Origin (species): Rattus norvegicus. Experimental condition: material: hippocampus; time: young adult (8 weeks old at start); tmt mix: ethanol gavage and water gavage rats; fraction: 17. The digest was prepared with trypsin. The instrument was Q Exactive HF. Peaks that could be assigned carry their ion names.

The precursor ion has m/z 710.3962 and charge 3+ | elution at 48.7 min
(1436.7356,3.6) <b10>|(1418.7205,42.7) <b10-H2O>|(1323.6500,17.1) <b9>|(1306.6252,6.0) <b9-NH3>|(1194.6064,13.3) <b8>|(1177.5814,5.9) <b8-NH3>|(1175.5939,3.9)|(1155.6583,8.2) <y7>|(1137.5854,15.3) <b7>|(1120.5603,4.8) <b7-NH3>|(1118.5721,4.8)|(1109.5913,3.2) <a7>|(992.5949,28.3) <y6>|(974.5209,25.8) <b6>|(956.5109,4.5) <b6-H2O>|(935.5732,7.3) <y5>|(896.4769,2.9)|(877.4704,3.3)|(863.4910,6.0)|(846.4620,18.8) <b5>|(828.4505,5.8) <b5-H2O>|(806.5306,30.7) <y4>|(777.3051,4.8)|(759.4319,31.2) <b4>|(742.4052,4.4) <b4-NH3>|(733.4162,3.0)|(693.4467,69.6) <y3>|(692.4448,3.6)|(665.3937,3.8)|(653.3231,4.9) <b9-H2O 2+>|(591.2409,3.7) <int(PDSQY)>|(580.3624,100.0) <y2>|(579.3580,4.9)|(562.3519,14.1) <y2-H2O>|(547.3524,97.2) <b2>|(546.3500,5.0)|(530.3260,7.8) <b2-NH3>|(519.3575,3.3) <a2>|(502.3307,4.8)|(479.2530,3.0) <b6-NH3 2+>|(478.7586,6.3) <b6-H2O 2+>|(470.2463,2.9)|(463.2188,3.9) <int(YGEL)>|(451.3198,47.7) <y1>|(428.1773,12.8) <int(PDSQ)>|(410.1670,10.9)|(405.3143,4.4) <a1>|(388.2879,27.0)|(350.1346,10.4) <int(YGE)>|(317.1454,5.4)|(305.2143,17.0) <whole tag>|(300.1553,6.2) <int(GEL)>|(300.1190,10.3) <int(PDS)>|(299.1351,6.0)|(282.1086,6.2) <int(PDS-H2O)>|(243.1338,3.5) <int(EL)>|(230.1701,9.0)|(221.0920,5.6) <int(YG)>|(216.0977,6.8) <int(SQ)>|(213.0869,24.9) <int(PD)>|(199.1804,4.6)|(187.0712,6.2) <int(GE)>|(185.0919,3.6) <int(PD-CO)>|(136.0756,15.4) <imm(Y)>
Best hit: (tmtpro)-KNPDSQYGELIEK(tmtpro)
Reliability: 0.55
Other possibilities: K(tmtpro)NPDSQYGELIEK(tmtpro) (0.40)
These differ only in where the modification sits.
Protein: UMP-CMP kinase (Cmpk1, Q4KM73); Position in protein: 43-55; Protein's organism: Rattus norvegicus; Observed mass: 2128.167 Da